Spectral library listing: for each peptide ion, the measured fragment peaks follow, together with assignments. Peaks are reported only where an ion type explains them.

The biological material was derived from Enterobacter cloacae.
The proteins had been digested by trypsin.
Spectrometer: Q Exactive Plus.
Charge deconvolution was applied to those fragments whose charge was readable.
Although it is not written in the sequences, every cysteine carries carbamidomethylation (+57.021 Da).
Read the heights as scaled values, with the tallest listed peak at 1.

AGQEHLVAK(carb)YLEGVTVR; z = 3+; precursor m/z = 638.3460
1140.58; 0.125 b10
1123.56; 0.191 b10-NH3
977.52; 0.308 b9
960.49; 0.421 b9-NH3
936.52; 0.333 y8
918.50; 0.021 y8-H2O
806.42; 0.333 b8
773.45; 0.512 y7
755.44; 0.021 y7-H2O
735.38; 0.303 b7
707.39; 0.062 a7
660.37; 1.000 y6
643.34; 0.020 y6-NH3
642.36; 0.082 y6-H2O
636.31; 0.180 b6
608.32; 0.048 a6
531.33; 0.797 y5
523.22; 0.051 b5
495.23; 0.017 a5
474.31; 0.068 y4
406.20; 0.017 YLE internal
375.24; 0.128 y3
358.21; 0.027 y3-NH3
300.16; 0.026 LEG internal
277.16; 0.034 YL internal
274.19; 0.095 y2
257.16; 0.018 y2-NH3
249.16; 0.063 YL-CO internal
243.14; 0.043 LE internal
215.14; 0.030 LE-CO internal
201.12; 0.017 VT internal
183.11; 0.016 VT-H2O internal
175.12; 0.121 y1
136.08; 0.346 immonium Y
How sure: 90%